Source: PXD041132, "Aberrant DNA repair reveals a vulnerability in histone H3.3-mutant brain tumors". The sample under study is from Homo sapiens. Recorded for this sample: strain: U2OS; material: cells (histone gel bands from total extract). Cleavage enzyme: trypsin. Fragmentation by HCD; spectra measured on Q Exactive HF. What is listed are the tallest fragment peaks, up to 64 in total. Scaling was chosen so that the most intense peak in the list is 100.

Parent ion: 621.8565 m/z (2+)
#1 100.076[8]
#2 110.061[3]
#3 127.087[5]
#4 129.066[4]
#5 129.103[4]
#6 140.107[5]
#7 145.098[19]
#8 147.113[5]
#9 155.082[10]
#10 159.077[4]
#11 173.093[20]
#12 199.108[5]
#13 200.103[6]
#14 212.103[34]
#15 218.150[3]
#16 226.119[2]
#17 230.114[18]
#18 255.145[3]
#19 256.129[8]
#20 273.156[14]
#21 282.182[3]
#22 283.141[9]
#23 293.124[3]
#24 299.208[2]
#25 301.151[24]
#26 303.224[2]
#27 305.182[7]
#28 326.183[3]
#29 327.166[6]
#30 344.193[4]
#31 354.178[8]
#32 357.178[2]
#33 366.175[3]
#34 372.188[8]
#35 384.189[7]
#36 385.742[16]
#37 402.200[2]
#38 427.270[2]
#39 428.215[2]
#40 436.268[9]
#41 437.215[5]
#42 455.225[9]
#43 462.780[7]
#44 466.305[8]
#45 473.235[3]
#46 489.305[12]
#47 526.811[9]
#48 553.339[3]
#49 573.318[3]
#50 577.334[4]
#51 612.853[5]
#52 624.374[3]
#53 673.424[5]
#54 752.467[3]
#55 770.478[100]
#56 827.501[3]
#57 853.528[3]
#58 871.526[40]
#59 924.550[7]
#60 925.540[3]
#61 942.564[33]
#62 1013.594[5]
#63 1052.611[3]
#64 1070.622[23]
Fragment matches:
  147.113 y1
  218.150 y2
  305.182 y3
  489.305 y4
  673.424 y5
  770.478 y6
  385.742 y6(2+)
  871.526 y7
  436.268 y7(2+)
  942.564 y8
  1013.594 y9
  1070.622 y10
  173.093 b2
  230.114 b3
  301.151 b4
  372.188 b5
  473.235 b6
  129.103 y1-18
  752.467 y6-18
  924.550 y8-18
  925.540 y8-17
  462.780 y8-18(2+)
  1052.611 y10-18
  526.811 y10-18(2+)
  577.334 y11-18(2+)
  155.082 b2-18
  212.103 b3-18
  283.141 b4-18
  354.178 b5-18
  455.225 b6-18
  145.098 a2
  273.156 a4
  344.193 a5
  612.853 p-18(2+)
  129.066 internal GA
  159.077 internal TG
  199.108 internal TP
  200.103 internal GAA
  282.182 internal PK[Propionyl]
  466.305 internal PK[Propionyl]K[Propionyl]
  553.339 internal PK[Propionyl]K[Propionyl]S
  624.374 internal PK[Propionyl]K[Propionyl]SA
Matches:
- ATGAATPK[Propionyl]K[Propionyl]SAK (very likely, 90%)
Formula: C54H95N15O18
Monoisotopic mass: 1241.6980 Da
Precursor error: +0.4 ppm
Bonds covered: 10 of 11
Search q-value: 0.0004
Protein: Histone H1.4 (H1-4, P10412)
Taxon: Homo sapiens
Order not fixed by the main ion series: A1-T2